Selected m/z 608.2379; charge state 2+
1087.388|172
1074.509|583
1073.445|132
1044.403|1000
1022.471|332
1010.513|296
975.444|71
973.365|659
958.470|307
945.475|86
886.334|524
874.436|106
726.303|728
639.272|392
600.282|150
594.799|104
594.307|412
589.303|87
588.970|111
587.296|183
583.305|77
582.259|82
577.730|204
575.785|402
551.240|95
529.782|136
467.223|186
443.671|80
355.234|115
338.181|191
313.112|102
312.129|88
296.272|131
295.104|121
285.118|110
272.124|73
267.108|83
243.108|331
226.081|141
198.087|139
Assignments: 338.181 -> y2 +YR | 467.223 -> y3 +E | 639.272 -> y5 +GD | 726.303 -> y6 +S | 886.334 -> y7 +C[Carbamidomethyl] | 443.671 -> y7 2+ | 973.365 -> y8 +S | 1044.403 -> y9 +A | 243.108 -> b2 +[Carbamyl]-QA | 226.081 -> b2-NH3 | 312.129 -> b3-H2O | 313.112 -> b3-NH3
Best hit: [Carbamyl]-QASC[Carbamidomethyl]SGDEYR
Est. probability: 99%
Mods: carbamylation on the N-terminus and carbamidomethylation on C4; Chemical formula: C46H70N16O21S; Monoisotopic mass: 1214.4622 Da; Protein: Phosphoacetylglucosamine mutase (PGM3, O95394); Residues: 197-206; Precursor neutral mass: 1214.461 Da; Order not fixed by the main ion series: G6-D7, Y9-R10

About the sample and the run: The biological source of the sample is Homo sapiens. Experimental condition: strain: BT-474; material: cultured breast cancer cells; extract: full proteome, hydrophilic strong anion exchange fractionation; fraction: 12. For digestion, trypsin was used. The peptide ions were fragmented by HCD.